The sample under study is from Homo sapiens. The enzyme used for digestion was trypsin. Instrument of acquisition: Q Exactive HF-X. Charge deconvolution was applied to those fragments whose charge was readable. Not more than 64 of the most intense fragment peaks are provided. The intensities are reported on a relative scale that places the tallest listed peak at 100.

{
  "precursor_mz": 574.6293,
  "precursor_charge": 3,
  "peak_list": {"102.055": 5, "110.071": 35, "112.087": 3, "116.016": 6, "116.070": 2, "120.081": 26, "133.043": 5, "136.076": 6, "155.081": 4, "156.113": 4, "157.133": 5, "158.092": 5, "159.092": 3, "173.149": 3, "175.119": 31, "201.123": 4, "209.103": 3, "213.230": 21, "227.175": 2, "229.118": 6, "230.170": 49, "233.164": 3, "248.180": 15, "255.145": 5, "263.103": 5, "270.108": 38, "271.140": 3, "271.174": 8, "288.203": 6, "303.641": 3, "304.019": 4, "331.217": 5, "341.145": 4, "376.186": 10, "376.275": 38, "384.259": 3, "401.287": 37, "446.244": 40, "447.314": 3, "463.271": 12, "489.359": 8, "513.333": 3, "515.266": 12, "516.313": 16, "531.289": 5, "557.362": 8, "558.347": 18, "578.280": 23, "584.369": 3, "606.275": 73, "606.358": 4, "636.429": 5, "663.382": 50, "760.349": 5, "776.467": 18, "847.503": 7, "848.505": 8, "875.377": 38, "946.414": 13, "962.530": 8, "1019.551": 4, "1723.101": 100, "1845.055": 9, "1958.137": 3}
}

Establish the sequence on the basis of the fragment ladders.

With m/z 574.6293 and charge 3+, the precursor has a neutral mass of 1720.866 Da.

y ions: C-terminus first, starting mass water plus a proton (19.018):
y1 175.119: +156.101 = R
y2 288.203: +113.084 = L/I
y3 401.287: +113.084 = L/I
y4 516.313: +115.026 = D
y5 663.382: +147.069 = F
y6 776.467: +113.085 = L/I
y7 847.503: +71.036 = A
y8 962.530: +115.027 = D
y9 1019.551: +57.021 = G
From the end of the y ladder to the whole peptide (MH+): 702.32 = residues left unassigned

Here is the b series, read from the N-terminus and starting from a proton (1.007):
b1 331.217: +330.210 = T with the terminal +229.16
b2 446.244: +115.027 = D
b3 606.275: +160.031 = C(+57.02)
b5 760.349: +154.074 = possibly G + P (order not shown)
b6 875.377: +115.028 = D
b7 946.414: +71.037 = A

Joining the ladders at b 606.275 and y 1019.551: 97.05 = P

Peptide match [+229.1629]-TDC[+57.0215]PGDALFDLLR; calc. mass 1720.866 Da. The steps do not tell L from I, so the letters chosen there are not shown by the ladders.

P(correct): 99%
Annotation:
606.275 → b3
663.382 → y5
230.170 → cleaved tag
446.244 → b2
270.108 → internal-PGD
875.377 → b6
401.287 → y3
175.119 → y1
120.081 → imm. F
578.280 → a3
776.467 → y6
516.313 → y4
946.414 → b7
376.186 → internal-LFD
962.530 → y8
848.505 → y7 13C
271.174 → y2-NH3
847.503 → y7
229.118 → internal-DL
288.203 → y2
760.349 → b5
133.043 → imm. C(cam)
158.092 → y1-NH3
263.103 → internal-FD
331.217 → b1
1019.551 → y9
155.081 → internal-PG
201.123 → internal-DL-CO
341.145 → internal-PGDA
384.259 → y3-NH3
112.087 → imm. R-NH3
227.175 → internal-LL